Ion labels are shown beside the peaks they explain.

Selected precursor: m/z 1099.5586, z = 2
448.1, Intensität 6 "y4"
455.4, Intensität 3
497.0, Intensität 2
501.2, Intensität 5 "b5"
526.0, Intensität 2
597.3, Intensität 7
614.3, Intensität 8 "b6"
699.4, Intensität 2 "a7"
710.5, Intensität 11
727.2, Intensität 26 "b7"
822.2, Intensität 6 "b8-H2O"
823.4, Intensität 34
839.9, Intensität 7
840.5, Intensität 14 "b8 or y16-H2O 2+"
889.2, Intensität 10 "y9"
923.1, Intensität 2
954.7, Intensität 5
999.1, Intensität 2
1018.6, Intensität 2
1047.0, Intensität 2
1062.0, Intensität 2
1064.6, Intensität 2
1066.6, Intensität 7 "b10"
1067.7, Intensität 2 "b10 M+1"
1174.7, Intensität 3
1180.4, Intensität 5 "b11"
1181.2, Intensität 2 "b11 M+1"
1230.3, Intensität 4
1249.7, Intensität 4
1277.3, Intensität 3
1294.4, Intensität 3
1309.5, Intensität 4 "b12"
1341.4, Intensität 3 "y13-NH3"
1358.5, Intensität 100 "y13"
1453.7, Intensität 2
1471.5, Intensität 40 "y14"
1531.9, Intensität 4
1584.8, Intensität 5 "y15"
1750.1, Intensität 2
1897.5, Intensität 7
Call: [Carbamidomethyl]-SGLGELILPENEPGSSIM[Oxidation]PGK
Match probability: 55%
Runners-up: [Carbamidomethyl]-SGLGELILPENEP[Oxidation]GSSIMPGK - 5%
The doubt is over which residue is modified.
Measured neutral mass: 2197.103 Da

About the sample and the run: The sample was sourced from Mus musculus. Conditions of this sample: material: heart ventricle lysate. Enzyme: trypsin. Mass spectrometer LTQ Orbitrap Discovery, fragmentation CID. Low-resolution MS/MS; allow 0.5 m/z on fragment masses.